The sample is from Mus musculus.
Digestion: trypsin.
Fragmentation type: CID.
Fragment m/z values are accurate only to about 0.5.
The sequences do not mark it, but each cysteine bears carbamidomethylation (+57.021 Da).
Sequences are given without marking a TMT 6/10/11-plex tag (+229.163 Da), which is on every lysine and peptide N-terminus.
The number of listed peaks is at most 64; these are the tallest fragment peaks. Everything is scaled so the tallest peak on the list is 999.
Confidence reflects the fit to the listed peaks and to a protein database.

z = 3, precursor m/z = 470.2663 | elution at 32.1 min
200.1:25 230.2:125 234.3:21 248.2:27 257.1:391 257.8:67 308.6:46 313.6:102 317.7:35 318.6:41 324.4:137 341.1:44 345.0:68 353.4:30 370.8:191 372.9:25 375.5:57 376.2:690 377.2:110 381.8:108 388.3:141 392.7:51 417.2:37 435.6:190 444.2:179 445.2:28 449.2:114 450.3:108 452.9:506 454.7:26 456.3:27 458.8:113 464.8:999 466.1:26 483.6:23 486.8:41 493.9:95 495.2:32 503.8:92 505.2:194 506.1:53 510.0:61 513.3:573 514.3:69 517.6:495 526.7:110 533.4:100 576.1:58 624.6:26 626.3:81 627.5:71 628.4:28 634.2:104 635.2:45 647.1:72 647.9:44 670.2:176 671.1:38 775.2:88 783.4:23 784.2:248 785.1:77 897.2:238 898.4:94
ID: QFAAQEEK (prob. 99%)
Modified residues: only the fixed ones
Error: +0.5 ppm
Explained intensity: 34%
Bond coverage: 5 of 7
Interpreted peaks: 376.2 y1, 634.2 y3, 381.8 y4^2+, 417.2 y5^2+, 526.7 y7^2+, 576.1 b3, 324.4 b4^2+, 775.2 b5, 388.3 b5^2+, 517.6 b7^2+, 452.9 y6^2+ or b6^2+, 505.2 y2 or b2, 377.2 y1 13C, 635.2 y3 13C